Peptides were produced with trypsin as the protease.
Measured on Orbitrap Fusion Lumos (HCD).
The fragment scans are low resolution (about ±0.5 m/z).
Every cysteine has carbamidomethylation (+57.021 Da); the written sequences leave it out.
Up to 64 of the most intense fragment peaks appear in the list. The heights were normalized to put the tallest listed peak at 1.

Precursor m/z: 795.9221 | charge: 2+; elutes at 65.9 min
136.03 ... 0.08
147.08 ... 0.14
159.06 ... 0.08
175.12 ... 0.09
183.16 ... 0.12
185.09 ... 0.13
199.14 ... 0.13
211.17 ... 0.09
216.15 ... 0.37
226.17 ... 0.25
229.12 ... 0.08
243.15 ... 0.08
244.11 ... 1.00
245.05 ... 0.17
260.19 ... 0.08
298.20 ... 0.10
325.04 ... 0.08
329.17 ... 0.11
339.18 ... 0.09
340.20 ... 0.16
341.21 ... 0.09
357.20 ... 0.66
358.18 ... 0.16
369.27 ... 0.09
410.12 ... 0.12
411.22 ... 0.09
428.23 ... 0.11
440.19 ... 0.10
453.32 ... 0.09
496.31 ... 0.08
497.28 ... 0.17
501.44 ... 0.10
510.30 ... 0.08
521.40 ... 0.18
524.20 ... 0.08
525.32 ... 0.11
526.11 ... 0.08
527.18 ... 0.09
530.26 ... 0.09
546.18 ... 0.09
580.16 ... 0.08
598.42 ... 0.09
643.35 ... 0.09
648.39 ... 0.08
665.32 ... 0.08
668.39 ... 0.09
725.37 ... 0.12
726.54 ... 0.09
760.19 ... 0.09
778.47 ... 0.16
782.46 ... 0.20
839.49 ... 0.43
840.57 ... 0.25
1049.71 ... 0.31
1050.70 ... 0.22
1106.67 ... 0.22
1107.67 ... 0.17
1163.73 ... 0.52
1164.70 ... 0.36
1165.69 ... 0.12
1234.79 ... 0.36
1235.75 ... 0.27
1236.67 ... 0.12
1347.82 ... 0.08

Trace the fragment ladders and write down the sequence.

The uncharged mass of the precursor at m/z 795.9221 (2+) is 1589.830 Da.

Reading from the C-terminal end, the y series starts at water plus a proton (19.018):
y1 147.08: +128.06 = K/Q
y2 260.19: +113.11 = L/I
y4 521.40: +261.21 = a gap consistent with C(+57.02) + T, or F + N, or M(+15.99) + N
y5 668.39: +146.99 = F
y6 725.37: +56.98 = G
y7 782.46: +57.09 = G
y8 839.49: +57.03 = G
y10 1049.71: +210.22 = a gap consistent with L/I + P
y11 1106.67: +56.96 = G
y12 1163.73: +57.06 = G
y13 1234.79: +71.06 = A
y14 1347.82: +113.03 = L/I
What remains between the final y ion and the whole peptide (MH+)? 243.02 = a gap consistent with D + K/Q, or E + N, or G + W, or R + S

b fragments, read from the N-terminus, starting with one proton (1.007):
b2 244.11: +243.10 = a gap consistent with D + K/Q, or E + N, or G + W, or R + S
b3 357.20: +113.09 = L/I
b4 428.23: +71.03 = A

So far the sequence reads <243.10>LAGG<210.22>GGGF<261.21>L(K/Q), with masses in place of the unread parts. L stands for leucine or isoleucine, which have the same mass.

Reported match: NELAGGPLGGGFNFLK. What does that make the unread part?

The gap of 243.10 is NE, calculated 243.086.
The gap of 210.22 is PL, calculated 210.137.
The gap of 261.21 is NF, calculated 261.111.
Calculated mass 1589.820 Da; observed 1589.830 Da.

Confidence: almost certain
Assignments:
147.08,y1
216.15,a2
226.17,b2-H2O
244.11,b2
260.19,y2
329.17,a3
339.18,b3-H2O
340.20,b3-NH3
357.20,b3
358.18,b3 iso1
428.23,b4
521.40,y4
525.32,b6-NH3
668.39,y5
725.37,y6
782.46,y7
839.49,y8
840.57,y8 iso1
1049.71,y10
1050.70,y10 iso1
1106.67,y11
1107.67,y11 iso1
1163.73,y12
1164.70,y12 iso1
1234.79,y13
1235.75,y13 iso1
1347.82,y14